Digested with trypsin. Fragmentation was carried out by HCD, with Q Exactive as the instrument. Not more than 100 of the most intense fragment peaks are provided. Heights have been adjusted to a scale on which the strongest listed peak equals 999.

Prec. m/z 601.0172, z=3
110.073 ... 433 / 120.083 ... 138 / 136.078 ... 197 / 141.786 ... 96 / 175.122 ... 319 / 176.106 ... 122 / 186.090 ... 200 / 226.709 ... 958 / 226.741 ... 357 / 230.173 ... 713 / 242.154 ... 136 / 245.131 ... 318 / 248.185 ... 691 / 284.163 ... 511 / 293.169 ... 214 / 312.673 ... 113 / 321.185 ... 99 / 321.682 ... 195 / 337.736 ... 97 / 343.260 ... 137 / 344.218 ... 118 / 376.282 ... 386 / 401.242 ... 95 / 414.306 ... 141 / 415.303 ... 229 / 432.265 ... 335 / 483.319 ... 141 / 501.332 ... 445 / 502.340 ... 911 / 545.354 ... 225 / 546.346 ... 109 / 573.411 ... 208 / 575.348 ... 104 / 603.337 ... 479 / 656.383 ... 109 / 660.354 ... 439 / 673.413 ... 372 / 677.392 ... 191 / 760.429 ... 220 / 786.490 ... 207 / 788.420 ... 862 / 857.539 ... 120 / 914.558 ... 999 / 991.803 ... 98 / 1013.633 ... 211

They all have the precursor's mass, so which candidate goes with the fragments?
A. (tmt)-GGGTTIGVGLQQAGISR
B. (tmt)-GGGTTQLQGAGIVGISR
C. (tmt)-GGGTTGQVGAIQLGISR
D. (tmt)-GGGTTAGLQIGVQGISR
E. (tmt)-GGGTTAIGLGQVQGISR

Chosen: C ((tmt)-GGGTTGQVGAIQLGISR).

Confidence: 99%
Matched peaks: y(1) 175.122; tag ion 230.173; int. GAI 242.154; y(2)-NH3 245.131; b(2) 344.218; b(3) 401.242; y(4) 432.265; y(5) 545.354; a(5) 575.348; b(5) 603.337; y(6)-NH3 656.383; b(6) 660.354; y(6) 673.413; a(7) 760.429; y(7) 786.490; b(7) 788.420; y(8) 857.539; y(9) 914.558; y(10) 1013.633